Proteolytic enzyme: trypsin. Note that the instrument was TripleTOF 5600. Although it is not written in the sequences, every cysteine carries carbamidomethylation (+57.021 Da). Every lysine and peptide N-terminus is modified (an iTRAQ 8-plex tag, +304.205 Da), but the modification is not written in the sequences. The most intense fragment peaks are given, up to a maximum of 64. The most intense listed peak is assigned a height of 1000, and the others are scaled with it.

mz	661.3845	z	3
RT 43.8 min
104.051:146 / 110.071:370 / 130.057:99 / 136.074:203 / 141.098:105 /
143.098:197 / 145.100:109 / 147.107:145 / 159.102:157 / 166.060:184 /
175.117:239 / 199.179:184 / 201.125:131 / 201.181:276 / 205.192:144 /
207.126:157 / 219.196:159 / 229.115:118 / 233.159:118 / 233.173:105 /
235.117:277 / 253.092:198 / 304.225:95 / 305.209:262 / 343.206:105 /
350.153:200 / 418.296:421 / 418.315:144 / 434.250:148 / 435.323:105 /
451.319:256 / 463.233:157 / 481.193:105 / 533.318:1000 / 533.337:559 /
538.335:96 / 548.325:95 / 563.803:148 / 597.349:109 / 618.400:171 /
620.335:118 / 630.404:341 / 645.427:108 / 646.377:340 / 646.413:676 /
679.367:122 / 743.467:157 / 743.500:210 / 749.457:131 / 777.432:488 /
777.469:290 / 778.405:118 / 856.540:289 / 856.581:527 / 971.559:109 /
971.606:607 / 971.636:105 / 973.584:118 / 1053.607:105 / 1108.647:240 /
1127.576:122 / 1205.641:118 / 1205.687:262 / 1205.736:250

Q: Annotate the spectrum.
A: 175.12 is y1, 630.40 is y5, 743.47 is y6, 971.61 is y8, 1108.65 is y9, 1205.69 is y10, 418.30 is b1, 533.32 is b2, 646.41 is b3, 563.80 is b7(2+), 620.34 is b8(2+), 463.23 is internal PHDL, 104.05 is immonium M, 110.07 is immonium H

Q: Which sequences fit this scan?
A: IDLMPHDLITQLLR
Probability correct: 0.99
Competing matches: none

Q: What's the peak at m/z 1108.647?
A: At m/z 1108.647: y9, corresponding to the last 9 residues (HDLITQLLR), charge 1+.

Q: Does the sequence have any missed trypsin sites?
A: It has none.

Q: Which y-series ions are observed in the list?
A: y1, y5, y6, y8, y9 and y10.